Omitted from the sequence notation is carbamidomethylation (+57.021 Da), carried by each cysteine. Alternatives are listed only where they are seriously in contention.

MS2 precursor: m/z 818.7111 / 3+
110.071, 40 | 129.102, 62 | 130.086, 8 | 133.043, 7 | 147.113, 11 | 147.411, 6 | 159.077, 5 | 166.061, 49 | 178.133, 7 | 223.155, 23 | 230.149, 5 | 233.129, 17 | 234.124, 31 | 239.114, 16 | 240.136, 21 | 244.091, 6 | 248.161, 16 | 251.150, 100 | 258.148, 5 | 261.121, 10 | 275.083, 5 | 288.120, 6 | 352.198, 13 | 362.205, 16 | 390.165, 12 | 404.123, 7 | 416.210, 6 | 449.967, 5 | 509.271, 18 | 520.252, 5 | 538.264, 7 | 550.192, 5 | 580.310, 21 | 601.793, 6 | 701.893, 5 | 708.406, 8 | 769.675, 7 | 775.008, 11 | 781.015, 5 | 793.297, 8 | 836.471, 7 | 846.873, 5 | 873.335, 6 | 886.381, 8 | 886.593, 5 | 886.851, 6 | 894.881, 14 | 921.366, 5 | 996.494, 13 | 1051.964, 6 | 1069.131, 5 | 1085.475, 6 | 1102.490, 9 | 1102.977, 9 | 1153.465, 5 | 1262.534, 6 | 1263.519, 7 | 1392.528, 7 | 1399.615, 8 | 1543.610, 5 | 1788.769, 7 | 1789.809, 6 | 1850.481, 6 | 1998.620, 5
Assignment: IHTGEKPYECNECQKAFNTK
Match probability: 0.99
Modifications: only the fixed ones
Monoisotopic mass: 2453.1104 Da
Precursor mass error: +0.4 ppm
Bond coverage: 14 of 19
Order not shown by the fragments: G4-E5, P7-E9, C10-E12
Peak identities: y(1) = 147.113, y(2) = 248.161, y(3) = 362.205, y(4) = 509.271, y(5) = 580.310, y(6) = 708.406, y(7) = 836.471, y(8) = 996.494, y(11) = 1399.615, y(14) = 1788.769, y(14)^2+ = 894.881, y(17)^2+ = 1051.964, y(18)^2+ = 1102.490, y(19)^3+ = 781.015, b(2) = 251.150, b(3) = 352.198, b(5) = 538.264, y(1)-H2O = 129.102, y(1)-NH3 = 130.086, y(2)-H2O = 230.149, y(14)-NH3^2+ = 886.381, b(5)-H2O = 520.252, a(2) = 223.155, int. TG = 159.077, int. PY-CO = 233.129, int. HT = 239.114, int. EK-H2O = 240.136, int. NE = 244.091, int. EK = 258.148, int. PY = 261.121, int. CN = 275.083, int. TGE = 288.120, int. PYE = 390.165, int. ECN = 404.123, immonium H = 110.071, immonium C(cam) = 133.043

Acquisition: Conditions of this sample: run type: standard. How were the ions fragmented? By HCD. The sample consists of synthetic peptides.